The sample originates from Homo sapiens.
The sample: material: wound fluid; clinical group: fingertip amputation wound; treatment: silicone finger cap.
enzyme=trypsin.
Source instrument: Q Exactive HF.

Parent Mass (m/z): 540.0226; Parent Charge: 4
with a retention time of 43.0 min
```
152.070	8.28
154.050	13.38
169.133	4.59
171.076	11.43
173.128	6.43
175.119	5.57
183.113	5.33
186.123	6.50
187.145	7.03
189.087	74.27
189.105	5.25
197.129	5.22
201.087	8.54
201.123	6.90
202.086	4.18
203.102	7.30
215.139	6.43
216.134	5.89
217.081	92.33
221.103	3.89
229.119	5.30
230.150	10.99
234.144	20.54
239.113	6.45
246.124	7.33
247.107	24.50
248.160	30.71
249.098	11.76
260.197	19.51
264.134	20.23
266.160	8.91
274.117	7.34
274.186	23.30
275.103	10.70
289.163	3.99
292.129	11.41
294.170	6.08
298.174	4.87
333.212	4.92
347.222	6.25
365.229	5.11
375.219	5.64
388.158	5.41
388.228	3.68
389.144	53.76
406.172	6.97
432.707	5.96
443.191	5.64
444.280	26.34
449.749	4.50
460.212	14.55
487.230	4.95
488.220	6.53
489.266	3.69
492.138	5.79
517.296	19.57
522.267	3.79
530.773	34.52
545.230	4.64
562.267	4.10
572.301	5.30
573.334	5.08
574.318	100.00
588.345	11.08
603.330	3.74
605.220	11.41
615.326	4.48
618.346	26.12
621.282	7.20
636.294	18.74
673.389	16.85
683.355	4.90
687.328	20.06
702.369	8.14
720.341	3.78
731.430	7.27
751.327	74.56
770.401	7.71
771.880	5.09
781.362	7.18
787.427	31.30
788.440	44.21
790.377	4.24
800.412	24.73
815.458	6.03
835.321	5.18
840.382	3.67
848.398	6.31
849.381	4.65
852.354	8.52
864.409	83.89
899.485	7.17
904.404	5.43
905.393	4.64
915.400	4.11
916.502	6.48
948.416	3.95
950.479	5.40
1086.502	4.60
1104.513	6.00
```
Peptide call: H[+15.9949]KVYAC[+57.0215]EVTHQGLSSPVTK
Match probability: 0.30
Next best: nothing close
Measured neutral mass: 2156.061 Da
Assignments: {"248.160": "y2", "347.222": "y3", "444.280": "y4", "266.160": "y5^2+", "618.346": "y6", "731.430": "y7", "788.440": "y8", "916.502": "y9", "771.880": "y14^2+", "615.326": "b5", "904.404": "b7", "1104.513": "b9", "621.282": "b10^2+", "230.150": "y2-18", "899.485": "y9-17", "449.749": "y9-18^2+", "683.355": "y13-17^2+", "264.134": "b4-17^2+", "1086.502": "b9-18", "848.398": "b15-18^2+"}